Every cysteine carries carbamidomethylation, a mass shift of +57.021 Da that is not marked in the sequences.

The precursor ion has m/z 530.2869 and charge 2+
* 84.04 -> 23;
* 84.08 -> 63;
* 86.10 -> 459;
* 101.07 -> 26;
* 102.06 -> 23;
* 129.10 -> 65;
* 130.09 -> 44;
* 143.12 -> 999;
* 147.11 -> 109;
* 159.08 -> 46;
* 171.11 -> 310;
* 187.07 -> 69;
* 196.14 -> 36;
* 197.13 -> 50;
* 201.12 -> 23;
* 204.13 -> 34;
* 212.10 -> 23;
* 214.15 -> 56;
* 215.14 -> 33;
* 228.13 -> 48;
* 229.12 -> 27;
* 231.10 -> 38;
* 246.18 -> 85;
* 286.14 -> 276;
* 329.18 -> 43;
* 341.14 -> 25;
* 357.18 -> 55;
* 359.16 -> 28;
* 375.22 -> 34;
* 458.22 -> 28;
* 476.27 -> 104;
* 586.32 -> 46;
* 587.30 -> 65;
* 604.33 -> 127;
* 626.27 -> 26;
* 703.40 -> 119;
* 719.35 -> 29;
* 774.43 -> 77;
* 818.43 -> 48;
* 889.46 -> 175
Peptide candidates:
  GLDAVQTEVK (secure)
PTMs: none
Elemental formula: C45H78N12O17
Calculated mass: 1058.5608 Da
Mass error: -1.5 ppm
Share of listed intensity explained: 92%
Bond coverage: 8 of 9
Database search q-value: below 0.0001
Order taken from the database: G1-L2
Peak assignments:
immonium E-H2O: 84.04
immonium K-NH3: 84.08
immonium L/I: 86.10
immonium Q: 101.07
immonium E: 102.06
y1-H2O: 129.10
y1-NH3: 130.09
a2: 143.12
y1: 147.11
internal DA-CO: 159.08
b2: 171.11
internal DA: 187.07
internal LD-CO: 201.12
internal VQ: 228.13
internal LD: 229.12
internal TE: 231.10
y2: 246.18
b3: 286.14
a4: 329.18
internal QTE-H2O: 341.14
b4: 357.18
internal QTE: 359.16
y3: 375.22
internal VQTE: 458.22
y4: 476.27
y5-H2O: 586.32
y5-NH3: 587.30
y5: 604.33
y6: 703.40
y7: 774.43
y8: 889.46

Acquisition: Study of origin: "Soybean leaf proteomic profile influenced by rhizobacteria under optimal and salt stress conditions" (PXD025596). Sample source (organism): Glycine max. Experimental condition: material: leaf; setting: growth chamber, vermiculite; time: 28 days after planting. Proteins were digested with trypsin. Spectrometer: Q Exactive HF.